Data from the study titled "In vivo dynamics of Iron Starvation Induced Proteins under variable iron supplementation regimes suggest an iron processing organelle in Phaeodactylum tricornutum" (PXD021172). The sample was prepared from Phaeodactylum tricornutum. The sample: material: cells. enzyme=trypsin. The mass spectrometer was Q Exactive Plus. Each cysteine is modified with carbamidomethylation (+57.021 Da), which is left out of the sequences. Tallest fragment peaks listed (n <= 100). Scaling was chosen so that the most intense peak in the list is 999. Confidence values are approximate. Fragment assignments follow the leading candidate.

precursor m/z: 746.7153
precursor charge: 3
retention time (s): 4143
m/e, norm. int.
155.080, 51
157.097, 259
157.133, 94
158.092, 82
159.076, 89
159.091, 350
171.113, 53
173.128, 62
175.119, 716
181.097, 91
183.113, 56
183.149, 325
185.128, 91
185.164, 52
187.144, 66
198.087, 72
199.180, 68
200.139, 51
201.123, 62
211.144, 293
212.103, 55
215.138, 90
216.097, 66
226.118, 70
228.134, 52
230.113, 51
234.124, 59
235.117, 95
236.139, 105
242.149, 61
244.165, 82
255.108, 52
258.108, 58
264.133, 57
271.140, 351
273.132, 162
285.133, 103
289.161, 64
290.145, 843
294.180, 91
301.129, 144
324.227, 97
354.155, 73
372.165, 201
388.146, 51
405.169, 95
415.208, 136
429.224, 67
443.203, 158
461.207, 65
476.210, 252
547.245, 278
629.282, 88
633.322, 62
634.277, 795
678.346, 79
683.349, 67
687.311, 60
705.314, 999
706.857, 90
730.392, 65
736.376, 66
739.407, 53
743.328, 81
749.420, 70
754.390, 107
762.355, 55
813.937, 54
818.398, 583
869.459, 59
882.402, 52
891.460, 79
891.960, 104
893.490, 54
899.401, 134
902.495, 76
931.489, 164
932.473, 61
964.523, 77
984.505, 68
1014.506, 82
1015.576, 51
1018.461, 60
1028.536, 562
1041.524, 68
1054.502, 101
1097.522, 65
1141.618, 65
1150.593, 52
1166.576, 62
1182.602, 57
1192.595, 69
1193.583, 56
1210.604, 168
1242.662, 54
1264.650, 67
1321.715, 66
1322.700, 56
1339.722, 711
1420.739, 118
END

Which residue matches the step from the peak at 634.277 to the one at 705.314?
The gap comes to 71.037. The residue that fits is alanine (A), residue mass 71.037.

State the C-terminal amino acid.
Arginine, R.

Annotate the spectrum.
175.119 y1 +R, 290.145 y2 +D, 405.169 y3 +D, 476.210 y4 +A, 547.245 y5 +A, 634.277 y6 +S, 705.314 y7 +A, 818.398 y8 +L, 931.489 y9 +L, 1028.536 y10 +P, 1141.618 y11 +L, 1242.662 y12 +T, 1339.722 y13 +P, 891.460 y17^2, 984.505 y18^2 +W, 1041.524 y19^2 +N, 157.097 b2 +GV, 271.140 b3 +N, 762.355 b7, 1097.522 b10 +HPT, 1210.604 b11 +L, 1420.739 b13 +PL, 158.092 y1-NH3, 388.146 y3-NH3, 687.311 y7-H2O, 1321.715 y13-H2O, 1322.700 y13-NH3, 1192.595 b11-H2O, 1193.583 b11-NH3, 1182.602 a11, 157.133 internal LA-CO, 159.076 internal AS, 183.149 internal LP-CO, 185.128 internal LA, 187.144 internal TL-CO, 211.144 internal LP, 212.103 internal ASA-H2O, 215.138 internal TL, 230.113 internal ASA, 235.117 internal HP, 258.108 internal AAD, 273.132 internal NW-CO, 285.133 internal FH, 301.129 internal NW, 324.227 internal LPL, 372.165 internal NWA, 443.203 internal ASFH, 159.091 imm W, 891.960 y17^2 M+1

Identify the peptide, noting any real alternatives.
GVNWASFHPTLPLLASAADDR
Est. probability: 99%
Close rivals: nothing close

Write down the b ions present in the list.
b2, b3, b7, b10, b11 and b13.